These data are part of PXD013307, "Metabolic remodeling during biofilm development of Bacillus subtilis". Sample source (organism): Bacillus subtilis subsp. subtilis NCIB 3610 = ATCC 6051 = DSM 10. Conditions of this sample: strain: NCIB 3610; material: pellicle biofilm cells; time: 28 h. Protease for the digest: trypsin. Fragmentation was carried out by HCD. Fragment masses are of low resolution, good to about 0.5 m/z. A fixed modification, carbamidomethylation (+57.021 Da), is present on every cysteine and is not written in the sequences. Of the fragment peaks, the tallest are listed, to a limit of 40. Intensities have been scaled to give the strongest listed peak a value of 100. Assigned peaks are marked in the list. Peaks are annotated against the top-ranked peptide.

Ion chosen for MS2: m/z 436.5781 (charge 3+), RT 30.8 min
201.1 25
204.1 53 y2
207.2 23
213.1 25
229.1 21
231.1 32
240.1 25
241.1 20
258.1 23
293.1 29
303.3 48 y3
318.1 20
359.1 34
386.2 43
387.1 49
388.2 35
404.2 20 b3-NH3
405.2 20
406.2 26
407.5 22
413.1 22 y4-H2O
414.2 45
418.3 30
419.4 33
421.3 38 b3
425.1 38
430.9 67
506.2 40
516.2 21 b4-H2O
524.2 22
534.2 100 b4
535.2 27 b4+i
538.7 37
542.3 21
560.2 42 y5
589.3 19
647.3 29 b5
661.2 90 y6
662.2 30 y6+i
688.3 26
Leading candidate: KYELLTEQVGK
Assignment confidence: 0.99
Monoisotopic mass: 1306.7133 Da | Precursor mass error: -0.6 ppm | Matched intensity: 38% | Cleavages seen: 6 of 10 | Taxon: Bacillus subtilis | Residues the ladder does not order: K1-E3, E7-Q8, G10-K11